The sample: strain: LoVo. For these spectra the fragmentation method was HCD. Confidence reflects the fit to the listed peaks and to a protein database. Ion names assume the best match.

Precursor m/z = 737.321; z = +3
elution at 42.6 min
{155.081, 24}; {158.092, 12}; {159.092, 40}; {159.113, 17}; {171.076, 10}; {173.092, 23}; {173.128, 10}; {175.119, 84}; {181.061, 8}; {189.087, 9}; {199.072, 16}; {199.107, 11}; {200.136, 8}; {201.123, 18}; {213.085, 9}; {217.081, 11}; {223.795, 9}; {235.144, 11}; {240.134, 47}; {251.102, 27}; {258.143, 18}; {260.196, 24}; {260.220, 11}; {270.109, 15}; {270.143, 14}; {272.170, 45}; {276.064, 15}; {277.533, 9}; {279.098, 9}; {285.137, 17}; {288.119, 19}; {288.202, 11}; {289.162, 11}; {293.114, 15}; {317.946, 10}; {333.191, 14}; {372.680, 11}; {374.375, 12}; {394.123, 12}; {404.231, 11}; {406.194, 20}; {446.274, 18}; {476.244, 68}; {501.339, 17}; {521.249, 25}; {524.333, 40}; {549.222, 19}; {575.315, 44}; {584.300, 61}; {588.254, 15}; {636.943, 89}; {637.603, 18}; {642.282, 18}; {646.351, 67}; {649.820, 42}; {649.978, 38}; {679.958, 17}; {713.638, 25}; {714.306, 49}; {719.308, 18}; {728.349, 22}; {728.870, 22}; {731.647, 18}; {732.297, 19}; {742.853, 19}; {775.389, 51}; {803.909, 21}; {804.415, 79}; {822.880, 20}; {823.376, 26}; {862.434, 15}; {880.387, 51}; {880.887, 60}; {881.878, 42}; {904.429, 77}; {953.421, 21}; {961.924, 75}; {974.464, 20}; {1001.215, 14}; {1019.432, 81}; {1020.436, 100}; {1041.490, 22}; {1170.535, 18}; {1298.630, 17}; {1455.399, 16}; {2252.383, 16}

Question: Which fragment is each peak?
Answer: 175.12 y1, 476.24 y4, 575.32 y5, 646.35 y6, 775.39 y7, 904.43 y8, 1041.49 y9, 521.25 y9^2+, 1170.54 y10, 1298.63 y11, 649.82 y11^2+, 742.85 y12^2+, 822.88 y13^2+, 880.39 y14^2+, 961.92 y15^2+, 1019.43 y16^2+, 679.96 y16^3+, 713.64 y17^3+, 173.09 b2, 288.12 b3, 158.09 y1-NH3, 155.08 b2-H2O, 270.11 b3-H2O, 731.65 p-NH3^3+, 240.13 AVS-H2O internal, 258.14 AVS internal, 394.12 DYD internal, 159.09 W immonium, 823.38 y13^2+ isotope, 880.89 y14^2+ isotope

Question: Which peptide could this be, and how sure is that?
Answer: {"ATDYDC(+57.02)WKEHEEAVSVDR": "99%"}